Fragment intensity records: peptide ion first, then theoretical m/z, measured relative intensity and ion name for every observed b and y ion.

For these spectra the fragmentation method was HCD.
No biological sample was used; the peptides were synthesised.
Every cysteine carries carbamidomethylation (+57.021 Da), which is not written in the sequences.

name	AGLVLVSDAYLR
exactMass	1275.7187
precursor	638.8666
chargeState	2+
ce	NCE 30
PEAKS
129.066: 10 [b2]
175.119: 100 [y1]
242.150: 709 [b3]
288.203: 40 [y2]
341.218: 450 [b4]
454.302: 230 [b5]
522.303: 180 [y4]
553.371: 50 [b6]
637.330: 130 [y5]
724.362: 749 [y6]
823.431: 889 [y7]
936.515: 999 [y8]
1035.583: 170 [y9]

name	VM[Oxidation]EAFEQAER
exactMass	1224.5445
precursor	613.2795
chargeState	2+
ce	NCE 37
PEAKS
175.119: 300 [y1]
247.111: 240 [b2]
304.162: 50 [y2]
375.199: 110 [y3]
376.154: 150 [b3]
447.191: 30 [b4]
503.257: 290 [y4]
632.300: 320 [y5]
779.368: 589 [y6]
850.405: 619 [y7]
979.448: 999 [y8]
1126.483: 20 [y9]

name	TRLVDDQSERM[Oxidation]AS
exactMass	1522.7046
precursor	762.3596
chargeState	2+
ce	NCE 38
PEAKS
106.050: 20 [y1]
177.087: 50 [y2]
258.156: 220 [b2]
324.122: 20 [y3]
371.240: 60 [b3]
414.714: 20 [b7 2+]
458.230: 30 [b8 2+]
470.309: 170 [b4]
480.223: 40 [y4]
585.336: 939 [b5]
600.802: 390 [b10 2+]
674.320: 40 [b11 2+]
700.362: 999 [b6]
709.838: 20 [b12 2+]
711.836: 30 [y12 2+]
824.357: 110 [y7]
828.421: 140 [b7]
915.453: 110 [b8]
939.384: 100 [y8]
1044.496: 200 [b9]
1054.411: 50 [y9]
1153.479: 30 [y10]
1266.563: 60 [y11]
1347.632: 50 [b11]

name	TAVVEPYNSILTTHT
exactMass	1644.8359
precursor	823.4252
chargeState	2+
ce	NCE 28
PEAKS
173.092: 500 [b2]
257.124: 50 [y2]
272.160: 959 [b3]
358.172: 50 [y3]
371.229: 310 [b4]
459.220: 140 [y4]
500.271: 200 [b5]
572.304: 160 [y5]
573.793: 330 [y10 2+]
638.314: 50 [y11 2+]
685.388: 50 [y6]
687.849: 10 [y12 2+]
737.383: 20 [y13 2+]
772.420: 60 [y7]
886.463: 70 [y8]
1049.526: 40 [y9]
1146.579: 999 [y10]
1275.622: 280 [y11]
1374.690: 190 [y12]
1473.758: 20 [y13]

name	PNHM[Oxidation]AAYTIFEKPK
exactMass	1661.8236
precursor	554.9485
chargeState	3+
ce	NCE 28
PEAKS
147.113: 100 [y1]
212.103: 50 [b2]
244.166: 190 [y2]
248.602: 30 [b4 2+]
284.121: 190 [b5 2+]
319.639: 270 [b6 2+]
324.689: 170 [y5 2+]
349.162: 30 [b3]
372.261: 130 [y3]
381.231: 130 [y6 2+]
401.171: 160 [b7 2+]
431.755: 110 [y7 2+]
451.695: 290 [b8 2+]
496.197: 30 [b4]
501.303: 240 [y4]
508.237: 40 [b9 2+]
513.287: 60 [y8 2+]
567.234: 70 [b5]
581.771: 10 [b10 2+]
638.271: 270 [b6]
648.372: 999 [y5]
657.842: 20 [y11 2+]
710.340: 10 [b12 2+]
726.371: 80 [y12 2+]
761.456: 340 [y6]
783.393: 40 [y13 2+]
801.335: 160 [b7]
862.503: 210 [y7]
902.383: 170 [b8]
1015.467: 30 [b9]
1025.567: 80 [y8]
1096.604: 10 [y9]

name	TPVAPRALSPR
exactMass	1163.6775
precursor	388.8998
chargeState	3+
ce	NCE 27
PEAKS
175.119: 10 [y1]
199.108: 50 [b2]
298.176: 10 [b3]
359.204: 10 [y3]
398.743: 130 [y7 2+]
434.262: 609 [y8 2+]
483.796: 999 [y9 2+]
532.322: 529 [y10 2+]
543.325: 10 [y5]

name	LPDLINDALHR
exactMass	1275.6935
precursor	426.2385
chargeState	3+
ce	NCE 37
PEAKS
156.593: 110 [y2 2+]
175.119: 809 [y1]
211.144: 80 [b2]
213.135: 90 [y3 2+]
248.653: 60 [y4 2+]
306.167: 30 [y5 2+]
312.178: 739 [y2]
326.171: 999 [b3]
363.188: 50 [y6 2+]
419.730: 60 [y7 2+]
425.262: 739 [y3]
439.255: 270 [b4]
496.299: 849 [y4]
533.786: 20 [y9 2+]
552.339: 30 [b5]
611.326: 390 [y5]
725.369: 919 [y6]
781.409: 30 [b7]
838.453: 380 [y7]
951.537: 120 [y8]
1066.564: 150 [y9]